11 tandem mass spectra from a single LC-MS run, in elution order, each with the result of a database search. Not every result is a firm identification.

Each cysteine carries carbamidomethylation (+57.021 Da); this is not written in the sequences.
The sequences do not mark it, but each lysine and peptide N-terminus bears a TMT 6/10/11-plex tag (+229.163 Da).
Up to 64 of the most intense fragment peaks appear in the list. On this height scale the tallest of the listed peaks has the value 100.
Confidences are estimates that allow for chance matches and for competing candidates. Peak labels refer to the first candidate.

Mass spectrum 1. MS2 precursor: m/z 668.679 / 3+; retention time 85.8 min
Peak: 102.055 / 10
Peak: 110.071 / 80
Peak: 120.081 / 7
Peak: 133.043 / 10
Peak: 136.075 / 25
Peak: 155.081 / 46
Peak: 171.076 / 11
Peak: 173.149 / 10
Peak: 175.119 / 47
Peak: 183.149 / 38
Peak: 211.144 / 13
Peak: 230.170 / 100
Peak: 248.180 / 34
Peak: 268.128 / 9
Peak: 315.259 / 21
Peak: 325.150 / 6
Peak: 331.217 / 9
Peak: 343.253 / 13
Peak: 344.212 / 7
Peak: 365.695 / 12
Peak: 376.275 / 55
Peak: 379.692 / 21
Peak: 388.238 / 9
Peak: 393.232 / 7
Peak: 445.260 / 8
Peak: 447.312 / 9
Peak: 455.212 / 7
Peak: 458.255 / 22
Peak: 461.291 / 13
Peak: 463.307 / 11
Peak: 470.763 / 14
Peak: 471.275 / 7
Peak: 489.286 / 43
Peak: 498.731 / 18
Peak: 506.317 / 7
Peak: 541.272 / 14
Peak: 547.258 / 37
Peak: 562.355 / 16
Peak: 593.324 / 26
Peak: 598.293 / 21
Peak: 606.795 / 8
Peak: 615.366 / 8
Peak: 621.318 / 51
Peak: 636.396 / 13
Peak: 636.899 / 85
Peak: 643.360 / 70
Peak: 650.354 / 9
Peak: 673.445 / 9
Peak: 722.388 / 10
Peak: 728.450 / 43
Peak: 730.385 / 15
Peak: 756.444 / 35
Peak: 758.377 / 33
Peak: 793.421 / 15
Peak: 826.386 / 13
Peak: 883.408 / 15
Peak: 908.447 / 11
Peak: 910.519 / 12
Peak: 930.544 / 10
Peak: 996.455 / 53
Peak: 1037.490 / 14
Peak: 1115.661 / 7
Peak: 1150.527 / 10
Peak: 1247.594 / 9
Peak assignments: 230.170: tag ion, 643.360: b5, 996.455: y10, 175.119: y1, 728.450: a6, 489.286: b3, 547.258: y11++, 756.444: b6, 598.293: y6, 498.731: y10++, 883.408: y9, 541.272: y5, 826.386: y8, 461.291: a3, 910.519: b8, 1150.527: y12, 331.217: b1, 268.128: int GPP[Oxidation], 388.238: b2, 615.366: a5, 471.275: b3-H2O, 325.150: int GPP[Oxidation]G
Suggested sequence: TGTPGLPGPP[Oxidation]GPMGPPGDR at M+1 (firm)
Elemental formula: C84[13C]4H140N23[15N]O27S
Cleavages seen: 13 of 18
Neutral mass: 2003.015 Da (M+1 peak)
Residues the ladder does not order: P4-G5, P12-M13, P15-D18

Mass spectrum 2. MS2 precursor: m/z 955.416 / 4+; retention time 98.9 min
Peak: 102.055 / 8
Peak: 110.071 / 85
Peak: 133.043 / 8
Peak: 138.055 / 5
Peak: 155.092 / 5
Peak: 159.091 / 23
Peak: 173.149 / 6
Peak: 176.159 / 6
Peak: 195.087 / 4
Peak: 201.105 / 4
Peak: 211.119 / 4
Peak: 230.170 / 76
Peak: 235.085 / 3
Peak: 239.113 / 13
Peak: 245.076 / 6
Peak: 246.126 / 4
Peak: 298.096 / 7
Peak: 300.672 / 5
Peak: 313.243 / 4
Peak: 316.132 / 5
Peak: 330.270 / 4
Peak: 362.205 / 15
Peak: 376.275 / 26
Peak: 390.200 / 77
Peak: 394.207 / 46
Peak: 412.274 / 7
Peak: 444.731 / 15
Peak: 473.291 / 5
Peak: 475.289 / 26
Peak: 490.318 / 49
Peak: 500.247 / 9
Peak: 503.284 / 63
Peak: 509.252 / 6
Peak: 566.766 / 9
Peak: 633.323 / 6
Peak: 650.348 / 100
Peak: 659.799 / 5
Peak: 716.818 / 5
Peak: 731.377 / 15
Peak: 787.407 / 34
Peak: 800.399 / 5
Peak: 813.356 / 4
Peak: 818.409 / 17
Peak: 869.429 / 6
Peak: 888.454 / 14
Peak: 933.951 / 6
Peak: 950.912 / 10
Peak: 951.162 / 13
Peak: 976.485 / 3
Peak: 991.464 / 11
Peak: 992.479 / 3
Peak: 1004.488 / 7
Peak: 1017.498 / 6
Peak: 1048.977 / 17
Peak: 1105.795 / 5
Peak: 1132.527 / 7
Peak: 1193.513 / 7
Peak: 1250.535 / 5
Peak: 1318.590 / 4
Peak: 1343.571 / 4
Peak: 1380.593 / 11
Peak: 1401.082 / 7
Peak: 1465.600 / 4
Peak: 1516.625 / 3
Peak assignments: 650.348: y3, 110.071: imm. H, 390.200: b1, 230.170: tag ion, 503.284: b2, 490.318: y2, 394.207: y4++, 787.407: y4, 475.289: a2, 376.275: y1, 159.091: imm. W, 1048.977: b13++, 818.409: b5, 731.377: b4, 362.205: a1, 444.731: y5++, 888.454: y5, 951.162: precursor-NH3++++ isotope, 239.113: int TH, 1380.593: b9, 991.464: b12++, 950.912: precursor-NH3++++, 500.247: y6-H2O++, 566.766: y7++, 102.055: imm. E, 133.043: imm. C(cam), 298.096: int HC, 1132.527: y7, 1193.513: b15++, 1004.488: b6, 1401.082: b19++, 633.323: y3-NH3, 1017.498: y6, 869.429: b10++, 509.252: y6++, 933.951: b11++, 245.076: int ED, 800.399: b5-H2O, 659.799: y9++, 1105.795: y23+++, 716.818: y10++, 316.132: int PMS, 473.291: y2-NH3, 1250.535: b16++, 1465.600: b20++, 813.356: y16+++, 211.119: int TH-CO, 1343.571: b18++, 1318.590: y9
Suggested sequence: CIPMSWTCDKEDDCENGEDETHCNK at M+1 (firm)
Elemental formula: C146[13C]12H244N39[15N]3O57S5
Cleavages seen: 19 of 24
Neutral mass: 3817.635 Da (M+1 peak)
Residues the ladder does not order: P3-M4, T7-D9, C14-E15, G17-E18

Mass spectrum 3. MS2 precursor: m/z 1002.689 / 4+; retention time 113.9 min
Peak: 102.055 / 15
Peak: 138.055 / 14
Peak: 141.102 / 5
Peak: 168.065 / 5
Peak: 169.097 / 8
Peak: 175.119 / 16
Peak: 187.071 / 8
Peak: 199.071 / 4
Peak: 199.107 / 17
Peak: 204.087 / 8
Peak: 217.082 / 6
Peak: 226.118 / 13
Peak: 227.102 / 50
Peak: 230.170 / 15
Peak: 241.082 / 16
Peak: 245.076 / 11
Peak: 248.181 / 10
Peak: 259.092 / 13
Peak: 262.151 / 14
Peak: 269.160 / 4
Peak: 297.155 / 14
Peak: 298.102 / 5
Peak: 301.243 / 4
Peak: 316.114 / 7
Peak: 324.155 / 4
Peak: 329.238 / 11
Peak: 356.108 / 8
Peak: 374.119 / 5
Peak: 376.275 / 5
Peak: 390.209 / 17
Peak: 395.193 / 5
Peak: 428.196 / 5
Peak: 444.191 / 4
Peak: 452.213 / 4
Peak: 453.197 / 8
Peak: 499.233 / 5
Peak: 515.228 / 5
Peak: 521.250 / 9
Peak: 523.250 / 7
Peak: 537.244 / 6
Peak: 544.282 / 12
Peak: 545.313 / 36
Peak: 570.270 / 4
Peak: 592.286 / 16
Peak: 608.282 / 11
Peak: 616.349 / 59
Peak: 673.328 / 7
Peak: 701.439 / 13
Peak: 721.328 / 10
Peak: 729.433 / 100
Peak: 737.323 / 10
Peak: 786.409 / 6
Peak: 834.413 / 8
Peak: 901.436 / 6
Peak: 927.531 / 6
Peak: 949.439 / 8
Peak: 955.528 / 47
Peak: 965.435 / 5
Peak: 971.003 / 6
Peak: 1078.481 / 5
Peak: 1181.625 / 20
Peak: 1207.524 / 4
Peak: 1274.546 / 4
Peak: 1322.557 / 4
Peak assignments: 729.433: b5, 616.349: b4, 227.102: int PE, 955.528: b7, 545.313: b3, 1181.625: b9, 199.107: int PE-CO, 390.209: y3, 241.082: int EE-H2O, 592.286: y5, 175.119: y1, 102.055: imm. E, 230.170: tag ion, 297.155: int PAGA, 262.151: y2, 701.439: a5, 226.118: int PAG, 259.092: int EE, 329.238: b1, 245.076: int ED, 721.328: y6, 521.250: y4, 453.197: int PEPE, 949.439: y8, 834.413: y7, 356.108: int EED-H2O, 169.097: int PA, 187.071: int DA, 316.114: int EEG, 523.250: int PEPAGA, 217.082: int TD, 927.531: a7, 1078.481: y9, 374.119: int EED, 298.102: int EEG-H2O, 395.193: int PEPA, 141.102: int PA-CO, 515.228: int PAGAM[Oxidation]A, 324.155: int PEP, 444.191: int PAGAM[Oxidation], 452.213: int PEPAG, 301.243: a1, 1322.557: y11, 1207.524: y10, 199.071: int TD-H2O
Suggested sequence: VTDALPEPEPAGAM[Oxidation]AASEEGEEEEDEEDLEAMQSR at M+1 (fair); else VTDALPEPEP[Oxidation]AGAMAASEEGEEEEDEEDLEAMQSR at M+1 (speculative)
The fragments leave the site open.
Neutral mass: 4006.727 Da (M+1 peak)

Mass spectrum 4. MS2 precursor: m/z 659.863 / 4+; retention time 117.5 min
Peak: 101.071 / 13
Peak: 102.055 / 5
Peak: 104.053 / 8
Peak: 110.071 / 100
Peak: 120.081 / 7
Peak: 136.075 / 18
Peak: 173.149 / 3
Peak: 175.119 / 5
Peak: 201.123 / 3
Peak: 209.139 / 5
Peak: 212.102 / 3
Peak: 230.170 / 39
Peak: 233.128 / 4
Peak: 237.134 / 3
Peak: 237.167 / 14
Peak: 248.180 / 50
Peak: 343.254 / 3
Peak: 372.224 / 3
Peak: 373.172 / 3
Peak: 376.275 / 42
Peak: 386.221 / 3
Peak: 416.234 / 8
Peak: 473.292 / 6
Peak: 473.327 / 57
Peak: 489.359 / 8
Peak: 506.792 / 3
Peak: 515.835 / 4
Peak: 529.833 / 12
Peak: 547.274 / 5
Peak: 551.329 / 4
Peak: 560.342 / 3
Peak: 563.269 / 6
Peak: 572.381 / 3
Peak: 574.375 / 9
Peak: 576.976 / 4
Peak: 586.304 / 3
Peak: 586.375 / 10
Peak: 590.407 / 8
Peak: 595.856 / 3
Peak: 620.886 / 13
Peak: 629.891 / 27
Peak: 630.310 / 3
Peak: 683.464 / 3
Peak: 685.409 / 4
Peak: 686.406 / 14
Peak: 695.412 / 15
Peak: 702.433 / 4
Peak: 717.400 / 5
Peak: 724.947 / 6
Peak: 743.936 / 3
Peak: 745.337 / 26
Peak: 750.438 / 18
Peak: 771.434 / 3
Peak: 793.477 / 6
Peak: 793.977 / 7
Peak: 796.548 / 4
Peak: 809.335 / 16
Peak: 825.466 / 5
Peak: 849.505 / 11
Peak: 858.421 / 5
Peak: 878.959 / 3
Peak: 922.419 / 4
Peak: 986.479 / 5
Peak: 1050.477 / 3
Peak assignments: 110.071: imm. H, 473.327: y2, 376.275: y1, 230.170: tag ion, 745.337: b5-CH4SO, 809.335: b5, 237.167: y2++, 101.071: imm. Q, 574.375: y3, 104.053: imm. M, 416.234: b2, 120.081: imm. F, 102.055: imm. E, 547.274: b3, 858.421: b6-CH4SO, 986.479: b7-CH4SO, 922.419: b6, 1050.477: b7, 630.310: b4-CH4SO
Suggested sequence: GEMM[Oxidation]DLQHGSLFLKTPK at M+1 (tentative); else GEM[Oxidation]MDLQHGSLFLKTPK at M+1 (speculative); else GEM[Oxidation]MDLQ[Deamidated]HGSLFLKTPK (speculative)
Neutral mass: 2635.423 Da (M+1 peak)

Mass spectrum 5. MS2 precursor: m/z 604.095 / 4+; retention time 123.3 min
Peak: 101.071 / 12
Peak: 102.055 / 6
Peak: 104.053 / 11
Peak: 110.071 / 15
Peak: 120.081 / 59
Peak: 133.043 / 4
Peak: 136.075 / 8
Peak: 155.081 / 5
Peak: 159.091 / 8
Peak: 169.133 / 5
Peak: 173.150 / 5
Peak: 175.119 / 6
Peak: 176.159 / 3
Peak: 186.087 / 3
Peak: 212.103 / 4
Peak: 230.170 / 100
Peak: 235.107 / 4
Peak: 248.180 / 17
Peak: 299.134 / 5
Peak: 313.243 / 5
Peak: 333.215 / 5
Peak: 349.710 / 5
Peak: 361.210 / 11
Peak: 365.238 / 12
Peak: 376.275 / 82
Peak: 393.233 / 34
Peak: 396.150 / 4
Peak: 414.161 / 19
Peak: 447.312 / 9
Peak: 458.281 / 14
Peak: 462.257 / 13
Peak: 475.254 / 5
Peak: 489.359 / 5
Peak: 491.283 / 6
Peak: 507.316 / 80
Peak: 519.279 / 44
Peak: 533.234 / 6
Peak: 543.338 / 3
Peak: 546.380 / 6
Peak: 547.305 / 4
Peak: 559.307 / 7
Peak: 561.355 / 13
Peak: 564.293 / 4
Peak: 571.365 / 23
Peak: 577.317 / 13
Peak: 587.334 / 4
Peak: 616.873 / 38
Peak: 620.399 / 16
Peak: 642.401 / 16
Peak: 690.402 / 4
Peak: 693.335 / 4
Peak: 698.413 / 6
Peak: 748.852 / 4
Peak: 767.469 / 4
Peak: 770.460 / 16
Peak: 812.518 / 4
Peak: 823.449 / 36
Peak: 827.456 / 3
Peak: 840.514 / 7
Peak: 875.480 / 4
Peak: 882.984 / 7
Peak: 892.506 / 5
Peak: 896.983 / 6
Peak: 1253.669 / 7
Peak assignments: 230.170: tag ion, 376.275: y1, 507.316: y2, 120.081: imm. F, 616.873: b7++, 823.449: b12++, 393.233: b1, 414.161: int PGGSD, 620.399: y3, 577.317: b3, 101.071: imm. Q, 365.238: a1, 104.053: imm. M, 136.075: imm. Y, 840.514: int PSLGQK, 559.307: b3-H2O, 896.983: b13++, 299.134: int PGGS, 155.081: int PG, 690.402: b4, 212.103: int PGG, 875.480: b6, 767.469: y4, 186.087: int GQ
Suggested sequence: YPSLGQKPGGSDFLMK at M+1 (firm)
Elemental formula: C102[13C]12H181N22[15N]3O29S
Cleavages seen: 9 of 15
Neutral mass: 2412.351 Da (M+1 peak)
Residues the ladder does not order: P2-S3, G5-Q6, P8-D12

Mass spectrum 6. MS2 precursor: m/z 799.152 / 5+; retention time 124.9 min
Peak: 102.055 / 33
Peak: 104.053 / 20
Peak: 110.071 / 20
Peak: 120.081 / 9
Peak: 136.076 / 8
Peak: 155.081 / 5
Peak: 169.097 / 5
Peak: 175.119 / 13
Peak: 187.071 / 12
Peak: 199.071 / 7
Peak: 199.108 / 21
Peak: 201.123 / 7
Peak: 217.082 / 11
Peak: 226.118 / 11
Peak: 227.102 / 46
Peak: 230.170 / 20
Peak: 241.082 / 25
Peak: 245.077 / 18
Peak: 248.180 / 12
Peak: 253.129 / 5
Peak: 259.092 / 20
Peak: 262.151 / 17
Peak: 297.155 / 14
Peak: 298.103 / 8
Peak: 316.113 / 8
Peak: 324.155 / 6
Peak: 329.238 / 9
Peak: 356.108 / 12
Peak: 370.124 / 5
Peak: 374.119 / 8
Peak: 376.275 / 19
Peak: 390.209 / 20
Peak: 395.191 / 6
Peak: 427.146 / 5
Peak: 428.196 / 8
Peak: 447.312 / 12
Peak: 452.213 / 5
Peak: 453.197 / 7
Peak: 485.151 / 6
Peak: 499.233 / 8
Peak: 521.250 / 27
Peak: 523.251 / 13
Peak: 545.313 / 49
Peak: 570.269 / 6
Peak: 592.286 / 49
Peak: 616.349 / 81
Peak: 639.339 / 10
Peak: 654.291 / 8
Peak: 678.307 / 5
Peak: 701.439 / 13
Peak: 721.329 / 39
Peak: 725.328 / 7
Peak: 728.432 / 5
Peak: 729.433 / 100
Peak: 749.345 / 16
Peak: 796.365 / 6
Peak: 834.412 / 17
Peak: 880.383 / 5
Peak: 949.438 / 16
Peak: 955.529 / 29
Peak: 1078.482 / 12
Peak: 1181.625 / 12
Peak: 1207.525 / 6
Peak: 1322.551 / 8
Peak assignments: 729.433: b5, 616.349: b4, 592.286: y5, 545.313: b3, 227.102: int PE, 721.329: y6, 102.055: imm. E, 955.529: b7, 521.250: y4, 241.082: int EE-H2O, 199.108: int PE-CO, 104.053: imm. M, 390.209: y3, 230.170: tag ion, 259.092: int EE, 245.077: int ED, 262.151: y2, 834.412: y7, 949.438: y8, 297.155: int PAGA, 175.119: y1, 701.439: a5, 523.251: int PEPAGA, 1181.625: b9, 356.108: int EED-H2O, 1078.482: y9, 187.071: int DA, 226.118: int PAG, 217.082: int TD, 329.238: b1, 1322.551: y11, 374.119: int EED, 428.196: int PAGAM, 499.233: int PAGAMA, 316.113: int EEG, 298.103: int EEG-H2O, 453.197: int PEPE, 199.071: int TD-H2O, 1207.525: y10, 324.155: int PEP, 395.191: int PEPA, 452.213: int PEPAG, 169.097: int PA
Suggested sequence: VTDALPEPEPAGAMAASEEGEEEEDEEDLEAMQSR at M+1 (firm)
Elemental formula: C160[13C]4H257N40[15N]O70S2
Cleavages seen: 17 of 34
Neutral mass: 3990.724 Da (M+1 peak)
Residues the ladder does not order: T2-D3, P6-E7, P8-E9, P10-E24

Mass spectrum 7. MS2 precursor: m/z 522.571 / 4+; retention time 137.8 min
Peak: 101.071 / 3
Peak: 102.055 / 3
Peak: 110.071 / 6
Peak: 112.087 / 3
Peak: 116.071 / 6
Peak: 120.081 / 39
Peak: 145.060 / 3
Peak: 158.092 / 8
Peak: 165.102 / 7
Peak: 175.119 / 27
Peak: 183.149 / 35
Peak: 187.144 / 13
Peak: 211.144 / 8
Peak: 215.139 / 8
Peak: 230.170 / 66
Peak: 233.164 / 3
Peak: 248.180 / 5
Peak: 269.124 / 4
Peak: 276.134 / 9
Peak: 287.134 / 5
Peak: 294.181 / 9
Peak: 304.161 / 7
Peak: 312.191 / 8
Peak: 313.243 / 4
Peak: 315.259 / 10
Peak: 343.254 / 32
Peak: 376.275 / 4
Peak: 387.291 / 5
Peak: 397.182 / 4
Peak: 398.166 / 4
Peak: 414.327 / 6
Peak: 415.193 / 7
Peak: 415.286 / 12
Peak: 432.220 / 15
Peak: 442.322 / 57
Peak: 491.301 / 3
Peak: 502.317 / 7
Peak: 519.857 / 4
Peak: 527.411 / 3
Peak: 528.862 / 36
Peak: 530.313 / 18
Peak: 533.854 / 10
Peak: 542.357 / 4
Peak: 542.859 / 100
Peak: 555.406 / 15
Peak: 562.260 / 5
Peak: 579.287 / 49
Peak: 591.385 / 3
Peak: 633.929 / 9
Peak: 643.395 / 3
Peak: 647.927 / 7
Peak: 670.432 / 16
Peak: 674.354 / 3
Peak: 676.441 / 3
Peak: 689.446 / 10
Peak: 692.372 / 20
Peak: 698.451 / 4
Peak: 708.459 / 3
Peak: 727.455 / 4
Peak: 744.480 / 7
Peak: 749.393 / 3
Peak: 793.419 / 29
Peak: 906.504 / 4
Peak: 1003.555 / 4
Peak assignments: 542.859: b6++, 230.170: tag ion, 442.322: b2, 579.287: y4, 120.081: imm. F, 183.149: int PI-CO, 343.254: b1, 793.419: y6, 175.119: y1, 692.372: y5, 530.313: int N[Deamidated]GK, 670.432: b4, 555.406: b3, 432.220: y3, 187.144: int IT-CO, 415.286: int GK, 533.854: b6-H2O++, 315.259: a1, 689.446: b9-H2O++, 276.134: int FQ, 294.181: int PIT-H2O, 215.139: int IT, 312.191: int PIT, 158.092: y1-NH3, 211.144: int PI, 647.927: b8++, 304.161: y2, 415.193: y3-NH3, 414.327: a2, 287.134: y2-NH3, 562.260: y4-NH3, 387.291: int GK-CO, 698.451: b9++, 906.504: y7, 1003.555: y8, 727.455: b5, 102.055: imm. E, 101.071: imm. Q, 674.354: y5-H2O, 643.395: int IN[Deamidated]GK, 112.087: imm. R-NH3, 527.411: a3, 591.385: b7++
Suggested sequence: LVIN[Deamidated]GKPITIFQER (firm)
Elemental formula: C91[13C]8H165N21[15N]2O25
Cleavages seen: 13 of 13
Neutral mass: 2086.255 Da
Residues the ladder does not order: none

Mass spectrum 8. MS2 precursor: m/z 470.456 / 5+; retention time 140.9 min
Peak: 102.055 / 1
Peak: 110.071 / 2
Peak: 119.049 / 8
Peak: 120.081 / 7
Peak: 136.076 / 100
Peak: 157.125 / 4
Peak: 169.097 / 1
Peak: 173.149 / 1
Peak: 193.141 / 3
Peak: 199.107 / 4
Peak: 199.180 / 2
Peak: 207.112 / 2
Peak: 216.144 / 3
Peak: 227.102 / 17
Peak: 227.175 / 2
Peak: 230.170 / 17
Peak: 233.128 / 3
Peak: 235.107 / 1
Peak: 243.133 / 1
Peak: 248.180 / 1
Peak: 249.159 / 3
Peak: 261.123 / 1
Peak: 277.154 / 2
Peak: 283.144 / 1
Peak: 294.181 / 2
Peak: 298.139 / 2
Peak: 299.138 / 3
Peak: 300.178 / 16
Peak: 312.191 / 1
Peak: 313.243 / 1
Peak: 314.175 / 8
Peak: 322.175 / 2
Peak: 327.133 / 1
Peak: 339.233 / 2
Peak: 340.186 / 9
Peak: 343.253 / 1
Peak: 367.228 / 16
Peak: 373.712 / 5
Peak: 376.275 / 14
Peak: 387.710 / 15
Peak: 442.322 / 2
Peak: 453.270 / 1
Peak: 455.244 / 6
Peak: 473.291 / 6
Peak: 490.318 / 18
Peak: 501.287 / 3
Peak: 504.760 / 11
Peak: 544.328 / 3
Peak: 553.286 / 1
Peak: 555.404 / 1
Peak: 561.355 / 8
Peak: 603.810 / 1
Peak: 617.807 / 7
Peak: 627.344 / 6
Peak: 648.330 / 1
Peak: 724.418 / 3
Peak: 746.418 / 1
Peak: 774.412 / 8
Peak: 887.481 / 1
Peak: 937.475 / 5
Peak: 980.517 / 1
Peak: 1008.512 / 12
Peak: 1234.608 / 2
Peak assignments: 136.076: imm. Y, 490.318: y2, 230.170: tag ion, 227.102: int PE, 367.228: b1, 387.710: b4++, 376.275: y1, 1008.512: b6, 504.760: b6++, 340.186: int PEL, 561.355: y3, 314.175: b3++, 774.412: b4, 617.807: b8++, 120.081: imm. F, 627.344: b3, 473.291: y2-NH3, 937.475: b5, 199.107: int PE-CO, 299.138: int YY-CO, 724.418: y4, 544.328: y3-NH3, 249.159: int LY-CO, 233.128: int PY-CO, 227.175: int LL, 199.180: int LL-CO, 110.071: imm. H, 1234.608: b8, 298.139: int APE, 277.154: int LY, 322.175: int PEL-H2O, 339.233: a1, 207.112: int YA-CO, 887.481: y5, 261.123: int PY, 746.418: a4, 453.270: int PELL, 243.133: int EL, 980.517: a6, 327.133: int YY, 169.097: int AP, 102.055: imm. E, 235.107: int YA, 553.286: b7++
Suggested sequence: HPYFYAPELLYYANK at M+1 (firm)
Elemental formula: C110[13C]8H165N21[15N]2O27
Cleavages seen: 12 of 14
Neutral mass: 2347.244 Da (M+1 peak)
Residues the ladder does not order: P2-Y3

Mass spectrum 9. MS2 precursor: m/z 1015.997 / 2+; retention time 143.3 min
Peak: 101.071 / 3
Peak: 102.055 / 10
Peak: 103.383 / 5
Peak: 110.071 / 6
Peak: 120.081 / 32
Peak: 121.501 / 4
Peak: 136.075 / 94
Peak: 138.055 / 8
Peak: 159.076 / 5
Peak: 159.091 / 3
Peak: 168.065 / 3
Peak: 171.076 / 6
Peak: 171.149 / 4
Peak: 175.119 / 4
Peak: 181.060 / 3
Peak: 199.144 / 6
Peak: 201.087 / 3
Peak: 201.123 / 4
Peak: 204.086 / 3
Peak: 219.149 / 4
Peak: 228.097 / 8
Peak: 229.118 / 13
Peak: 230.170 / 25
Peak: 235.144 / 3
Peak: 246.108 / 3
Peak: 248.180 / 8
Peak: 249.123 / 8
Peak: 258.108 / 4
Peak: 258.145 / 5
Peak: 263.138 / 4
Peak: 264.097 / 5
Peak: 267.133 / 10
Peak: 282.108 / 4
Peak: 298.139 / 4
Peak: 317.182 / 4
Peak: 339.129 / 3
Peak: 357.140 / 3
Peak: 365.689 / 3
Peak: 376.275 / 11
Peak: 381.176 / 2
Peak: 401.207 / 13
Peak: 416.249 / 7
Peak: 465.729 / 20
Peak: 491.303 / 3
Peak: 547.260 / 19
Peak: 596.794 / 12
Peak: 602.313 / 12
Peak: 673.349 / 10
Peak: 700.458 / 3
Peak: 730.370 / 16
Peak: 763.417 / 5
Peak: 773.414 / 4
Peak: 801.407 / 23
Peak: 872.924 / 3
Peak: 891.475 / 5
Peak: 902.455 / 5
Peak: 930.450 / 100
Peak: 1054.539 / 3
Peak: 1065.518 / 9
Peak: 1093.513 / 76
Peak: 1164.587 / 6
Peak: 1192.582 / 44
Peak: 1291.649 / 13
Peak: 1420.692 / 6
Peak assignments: 930.450: b7, 136.075: imm. Y, 1093.513: b8, 1192.582: b9, 120.081: imm. F, 230.170: tag ion, 801.407: b6, 730.370: b5, 229.118: int VE, 1291.649: b10, 602.313: b3, 102.055: y1-H2O, 673.349: b4, 267.133: y2, 1065.518: a8, 249.123: y2-H2O, 228.097: int STG-H2O, 416.249: b1, 1164.587: a9, 1420.692: b11, 199.144: int VV, 159.076: int TG, 902.455: a7, 258.145: int TGV, 258.108: int GEA, 201.123: int VE-CO, 171.149: int VV-CO, 773.414: a6, 263.138: int YV, 235.144: int YV-CO, 201.087: int EA, 246.108: int STG, 159.091: imm. W
Suggested sequence: WGEAGAEYVVESTGVFT (firm)
Elemental formula: C90[13C]4H136N19[15N]O30
Cleavages seen: 11 of 16
Neutral mass: 2029.979 Da
Residues the ladder does not order: G2-E3, S12-V15, F16-T17

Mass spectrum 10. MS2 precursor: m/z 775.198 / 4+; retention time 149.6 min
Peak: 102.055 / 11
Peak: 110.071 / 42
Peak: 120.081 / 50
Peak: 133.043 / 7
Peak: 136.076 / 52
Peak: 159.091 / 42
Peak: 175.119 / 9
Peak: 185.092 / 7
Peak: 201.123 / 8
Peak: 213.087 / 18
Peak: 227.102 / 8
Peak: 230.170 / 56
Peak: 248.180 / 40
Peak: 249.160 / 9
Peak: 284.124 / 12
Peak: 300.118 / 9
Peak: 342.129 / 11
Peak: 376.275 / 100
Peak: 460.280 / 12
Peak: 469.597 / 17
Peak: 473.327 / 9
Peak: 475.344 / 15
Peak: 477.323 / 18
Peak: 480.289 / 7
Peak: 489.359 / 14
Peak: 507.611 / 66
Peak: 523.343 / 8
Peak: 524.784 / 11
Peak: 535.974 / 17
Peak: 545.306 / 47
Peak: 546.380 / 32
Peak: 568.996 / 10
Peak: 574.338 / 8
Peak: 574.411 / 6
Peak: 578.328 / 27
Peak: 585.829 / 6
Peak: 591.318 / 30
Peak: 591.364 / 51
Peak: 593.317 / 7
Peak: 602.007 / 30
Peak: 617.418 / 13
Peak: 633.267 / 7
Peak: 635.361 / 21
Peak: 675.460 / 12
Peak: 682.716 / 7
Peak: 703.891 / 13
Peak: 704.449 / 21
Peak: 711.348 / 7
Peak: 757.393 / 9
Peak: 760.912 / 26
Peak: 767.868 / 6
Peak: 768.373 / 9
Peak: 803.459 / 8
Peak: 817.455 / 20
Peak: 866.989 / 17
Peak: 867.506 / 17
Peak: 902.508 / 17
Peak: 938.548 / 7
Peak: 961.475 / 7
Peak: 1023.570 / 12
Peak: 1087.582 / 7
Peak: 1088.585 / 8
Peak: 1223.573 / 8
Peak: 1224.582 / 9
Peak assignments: 376.275: y1, 507.611: b11+++, 230.170: tag ion, 136.076: imm. Y, 591.364: y3, 545.306: b12+++, 110.071: imm. H, 602.007: b14+++, 578.328: b13+++, 760.912: b11++, 635.361: b9++, 704.449: y4, 817.455: b12++, 477.323: y2, 867.506: y5, 902.508: b14++, 866.989: b13++, 469.597: b10+++, 703.891: b10++, 1023.570: b16++, 102.055: imm. E, 201.123: int VT, 574.338: y3-NH3, 682.716: b16+++, 938.548: y6, 585.829: b8++
Suggested sequence: RLPVTNEMVHNLVAIELAYINTK at M+1 (firm)
Elemental formula: C134[13C]8H236N34[15N]2O38S
Cleavages seen: 14 of 22
Neutral mass: 3096.763 Da (M+1 peak)
Residues the ladder does not order: R1-M8, I15-E16

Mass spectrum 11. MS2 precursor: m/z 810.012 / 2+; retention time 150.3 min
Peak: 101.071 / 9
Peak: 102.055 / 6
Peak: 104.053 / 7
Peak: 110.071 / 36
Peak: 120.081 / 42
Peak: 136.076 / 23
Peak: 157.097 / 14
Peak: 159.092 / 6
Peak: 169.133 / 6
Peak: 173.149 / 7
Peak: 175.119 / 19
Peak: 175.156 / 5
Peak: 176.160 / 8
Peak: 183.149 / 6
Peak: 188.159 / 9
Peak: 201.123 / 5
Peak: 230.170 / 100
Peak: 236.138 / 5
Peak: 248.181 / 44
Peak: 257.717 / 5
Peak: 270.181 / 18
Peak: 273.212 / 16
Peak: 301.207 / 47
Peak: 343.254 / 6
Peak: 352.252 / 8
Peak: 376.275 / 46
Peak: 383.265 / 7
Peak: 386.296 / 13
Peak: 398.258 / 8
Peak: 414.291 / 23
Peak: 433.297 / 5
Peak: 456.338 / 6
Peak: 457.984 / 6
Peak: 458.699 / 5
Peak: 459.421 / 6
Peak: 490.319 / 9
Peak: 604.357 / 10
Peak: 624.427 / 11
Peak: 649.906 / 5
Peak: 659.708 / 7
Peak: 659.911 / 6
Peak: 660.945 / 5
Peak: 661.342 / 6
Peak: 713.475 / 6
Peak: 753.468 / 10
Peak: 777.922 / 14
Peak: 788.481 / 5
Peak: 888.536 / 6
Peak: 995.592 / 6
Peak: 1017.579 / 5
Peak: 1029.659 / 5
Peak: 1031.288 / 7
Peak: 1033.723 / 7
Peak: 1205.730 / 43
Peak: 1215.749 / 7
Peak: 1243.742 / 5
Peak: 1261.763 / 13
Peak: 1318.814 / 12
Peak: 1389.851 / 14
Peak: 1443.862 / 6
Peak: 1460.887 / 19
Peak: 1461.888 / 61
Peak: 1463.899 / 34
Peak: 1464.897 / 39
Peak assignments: 230.170: tag ion, 301.207: b1, 376.275: y1, 1205.730: y8, 414.291: b2, 273.212: a1, 386.296: a2, 1318.814: y9, 624.427: b4, 753.468: y4, 1215.749: a9, 659.911: y9++, 102.055: imm. E, 995.592: y6, 1017.579: b7, 1243.742: b9
Suggested sequence: ALPILEELLK plus a sodium ion in place of a proton (+21.982 Da), site not determined (good)
Neutral mass: 1618.009 Da

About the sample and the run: The analysed material came from Mus musculus. The sample: material: primary lung fibroblasts; tmt channels: control, hypoosmotic, hyperosmotic, low temperature, high temperature (duplicates) mixed in one run. Digestion enzyme: trypsin. The instrument in this experiment was Q Exactive; ions were fragmented by HCD.